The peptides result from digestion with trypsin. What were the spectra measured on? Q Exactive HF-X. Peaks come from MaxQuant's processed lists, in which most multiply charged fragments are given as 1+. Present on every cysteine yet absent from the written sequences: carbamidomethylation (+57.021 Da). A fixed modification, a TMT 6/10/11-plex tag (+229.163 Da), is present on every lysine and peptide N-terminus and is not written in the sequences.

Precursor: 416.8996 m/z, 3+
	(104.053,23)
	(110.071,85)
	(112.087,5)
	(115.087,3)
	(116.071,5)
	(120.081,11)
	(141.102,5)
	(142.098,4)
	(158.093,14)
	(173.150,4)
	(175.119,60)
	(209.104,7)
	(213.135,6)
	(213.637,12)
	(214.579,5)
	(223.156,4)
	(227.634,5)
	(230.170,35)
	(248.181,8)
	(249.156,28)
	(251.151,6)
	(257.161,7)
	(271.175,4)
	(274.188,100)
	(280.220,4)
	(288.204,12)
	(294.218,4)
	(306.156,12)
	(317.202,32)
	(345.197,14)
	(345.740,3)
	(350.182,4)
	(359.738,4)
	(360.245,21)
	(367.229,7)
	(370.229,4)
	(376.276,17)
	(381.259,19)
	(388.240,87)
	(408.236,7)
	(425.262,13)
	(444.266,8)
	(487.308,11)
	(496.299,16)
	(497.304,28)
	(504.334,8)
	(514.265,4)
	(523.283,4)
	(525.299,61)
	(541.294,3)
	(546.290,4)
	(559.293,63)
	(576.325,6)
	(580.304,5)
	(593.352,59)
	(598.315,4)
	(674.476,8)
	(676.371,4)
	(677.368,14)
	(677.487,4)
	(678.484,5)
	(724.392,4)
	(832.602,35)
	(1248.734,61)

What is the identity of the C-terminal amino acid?
R, that is, arginine.

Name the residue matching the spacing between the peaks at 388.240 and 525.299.
The interval measures 137.059 and matches histidine (H), residue mass 137.059.

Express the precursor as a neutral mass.
That works out to 1247.677 Da: (m/z − 1.00728) × 3.

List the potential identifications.
SAHMPAHLR (99%)

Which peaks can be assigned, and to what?
b2 at 388.240 | imm(H) at 110.071 | b3 at 525.299 | y1 at 175.119 | y5 at 593.352 | whole tag at 230.170 | b1 at 317.202 | a3 at 497.304 | imm(M) at 104.053 | a2 at 360.245 | y4 at 496.299 | y1-NH3 at 158.093 | y3 at 425.262 | int. PAH at 306.156 | y2 at 288.204 | y3-NH3 at 408.236 | int. AH at 209.104 | y5-NH3 at 576.325 | int. HL at 251.151 | y3++ at 213.135 | imm(R-NH3) at 112.087 | y6 at 724.392 | y2-NH3 at 271.175 | b2-H2O at 370.229 | int. HL-CO at 223.156

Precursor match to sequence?
Taking 416.8993 as the calculated m/z, the error equals +0.8 ppm.

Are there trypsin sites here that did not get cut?
No missed cleavages.

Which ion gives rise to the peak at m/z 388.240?
m/z 388.240 is assigned as b2, that is, the first 2 residues (SA), charge 1+.